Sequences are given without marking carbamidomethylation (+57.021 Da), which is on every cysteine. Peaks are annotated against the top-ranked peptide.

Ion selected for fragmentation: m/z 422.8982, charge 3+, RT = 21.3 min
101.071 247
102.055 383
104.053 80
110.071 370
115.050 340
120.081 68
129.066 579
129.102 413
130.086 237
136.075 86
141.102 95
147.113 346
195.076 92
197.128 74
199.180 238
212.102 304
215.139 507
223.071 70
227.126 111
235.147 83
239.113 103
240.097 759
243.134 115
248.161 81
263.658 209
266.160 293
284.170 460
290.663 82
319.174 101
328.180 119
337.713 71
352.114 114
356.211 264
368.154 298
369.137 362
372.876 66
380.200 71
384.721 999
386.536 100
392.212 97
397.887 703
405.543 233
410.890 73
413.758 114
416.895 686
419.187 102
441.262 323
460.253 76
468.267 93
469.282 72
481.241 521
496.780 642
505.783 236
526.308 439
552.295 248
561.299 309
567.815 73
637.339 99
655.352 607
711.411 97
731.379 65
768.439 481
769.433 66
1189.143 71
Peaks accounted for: 147.113 y1 +K | 284.170 y2 +H | 526.308 y3 +K(+114.04) | 263.658 y3^2 | 655.352 y4 +E | 328.180 y4^2 | 768.439 y5 +L | 384.721 y5^2 | 441.262 y6^2 +I | 505.783 y7^2 +E | 129.102 y1-H2O | 130.086 y1-NH3 | 266.160 y2-H2O | 637.339 y4-H2O | 319.174 y4-H2O^2 | 496.780 y7-H2O^2 | 561.299 y8-NH3^2 | 239.113 b2-H2O | 240.097 b2-NH3 | 368.154 b3-H2O | 369.137 b3-NH3 | 481.241 b4-H2O | 101.071 a1 | 416.895 prec-H2O^3 | 215.139 int. EI-CO | 243.134 int. EI | 380.200 int. K(+114.04)H | 102.055 Imm-E | 110.071 Imm-H
Match: QQEILEK(+114.04)HK
Match probability: 99%
Calculated monoisotopic mass: 1265.6728 Da; Precursor mass error: -0.0 ppm; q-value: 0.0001; Species: Mus musculus; Measured neutral mass: 1265.673 Da; Order not fixed by the main ion series: none

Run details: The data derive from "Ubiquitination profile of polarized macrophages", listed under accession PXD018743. Organism: Mus musculus. The sample: material: macrophages; treatment: interleukin-4; extract: K-ε-GG ubiquitin remnant peptide enrichment. Peptides were produced with trypsin as the protease. Note that the data were acquired on Q Exactive with HCD fragmentation.